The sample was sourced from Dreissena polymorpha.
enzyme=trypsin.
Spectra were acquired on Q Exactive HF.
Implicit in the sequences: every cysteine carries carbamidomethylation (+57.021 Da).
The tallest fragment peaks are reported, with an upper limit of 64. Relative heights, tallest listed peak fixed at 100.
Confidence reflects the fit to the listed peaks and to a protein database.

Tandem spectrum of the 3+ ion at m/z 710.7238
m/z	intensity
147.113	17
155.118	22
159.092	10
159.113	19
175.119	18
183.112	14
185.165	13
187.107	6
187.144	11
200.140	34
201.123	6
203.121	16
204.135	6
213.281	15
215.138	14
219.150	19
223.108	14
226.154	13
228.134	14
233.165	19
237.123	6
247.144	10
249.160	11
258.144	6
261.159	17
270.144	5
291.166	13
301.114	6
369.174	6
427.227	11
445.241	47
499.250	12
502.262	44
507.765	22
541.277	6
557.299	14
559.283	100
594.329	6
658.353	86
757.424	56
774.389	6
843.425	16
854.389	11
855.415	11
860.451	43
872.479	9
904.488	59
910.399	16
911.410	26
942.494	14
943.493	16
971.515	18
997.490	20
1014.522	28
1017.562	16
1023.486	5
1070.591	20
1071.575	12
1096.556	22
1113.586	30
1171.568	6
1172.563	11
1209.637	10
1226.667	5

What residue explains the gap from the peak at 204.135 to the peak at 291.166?
Here the gap is 87.031, a match for serine (S) with its residue mass of 87.032.

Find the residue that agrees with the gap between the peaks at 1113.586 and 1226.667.
The gap amounts to 113.081; the matching residue is leucine or isoleucine (L/I) at residue mass 113.084.

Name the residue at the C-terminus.
K (lysine).

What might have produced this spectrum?
SGSSPLKDAK[+43.0058]VIFVVGGPGSGK (prob. 90%)

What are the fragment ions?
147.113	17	y1
155.118	22	n/a
159.092	10	n/a
159.113	19	n/a
175.119	18	n/a
183.112	14	n/a
185.165	13	n/a
187.107	6	y2-NH3
187.144	11	n/a
200.140	34	n/a
201.123	6	n/a
203.121	16	n/a
204.135	6	y2
213.281	15	n/a
215.138	14	n/a
219.150	19	internal-FV-CO
223.108	14	n/a
226.154	13	n/a
228.134	14	n/a
233.165	19	internal-IF-CO
237.123	6	n/a
247.144	10	internal-FV
249.160	11	n/a
258.144	6	n/a
261.159	17	internal-IF
270.144	5	n/a
291.166	13	y3
301.114	6	b4-H2O
369.174	6	n/a
427.227	11	y5-H2O
445.241	47	y5
499.250	12	b10-NH3(2+)
502.262	44	y6
507.765	22	b10(2+)
541.277	6	y7-H2O
557.299	14	b11(2+)
559.283	100	y7
594.329	6	n/a
658.353	86	y8
757.424	56	y9
774.389	6	n/a
843.425	16	b9
854.389	11	n/a
855.415	11	n/a
860.451	43	n/a
872.479	9	n/a
904.488	59	y10
910.399	16	n/a
911.410	26	n/a
942.494	14	n/a
943.493	16	n/a
971.515	18	n/a
997.490	20	b10-NH3
1014.522	28	b10
1017.562	16	y11
1023.486	5	n/a
1070.591	20	n/a
1071.575	12	n/a
1096.556	22	b11-NH3
1113.586	30	b11
1171.568	6	n/a
1172.563	11	n/a
1209.637	10	b12-NH3
1226.667	5	b12

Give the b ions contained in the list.
b9, b10, b11 and b12.